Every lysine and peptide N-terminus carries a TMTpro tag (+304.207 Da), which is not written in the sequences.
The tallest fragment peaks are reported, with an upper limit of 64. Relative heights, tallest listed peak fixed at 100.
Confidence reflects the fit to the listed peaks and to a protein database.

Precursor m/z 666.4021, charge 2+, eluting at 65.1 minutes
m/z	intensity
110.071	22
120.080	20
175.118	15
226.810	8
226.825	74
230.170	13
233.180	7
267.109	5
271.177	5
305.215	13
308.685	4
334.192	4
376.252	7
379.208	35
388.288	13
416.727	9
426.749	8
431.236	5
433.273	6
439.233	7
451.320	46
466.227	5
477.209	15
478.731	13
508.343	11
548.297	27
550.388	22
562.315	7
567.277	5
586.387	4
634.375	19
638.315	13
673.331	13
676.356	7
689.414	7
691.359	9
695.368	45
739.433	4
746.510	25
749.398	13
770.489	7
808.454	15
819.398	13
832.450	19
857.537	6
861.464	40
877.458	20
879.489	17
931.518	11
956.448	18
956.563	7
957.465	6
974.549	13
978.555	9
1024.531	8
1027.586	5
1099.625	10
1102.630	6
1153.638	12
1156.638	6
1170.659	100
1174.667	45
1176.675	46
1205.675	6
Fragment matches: 175.118 is y1 | 271.177 is y2-NH3 | 305.215 is tag ion | 376.252 is b1 | 433.273 is b2 | 562.315 is b3 | 676.356 is b4 | 770.489 is y7 | 832.450 is b6 | 931.518 is b7
Peptide: AGENVGVLLR
How sure: high
Next best: n/a
Modified residues: only the fixed ones
Formula: C52[13C]7H103N15[15N]2O17
Cleavages seen: 7 of 9

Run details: Proteins were digested with trypsin. The experiment used Orbitrap Fusion Lumos as its mass spectrometer.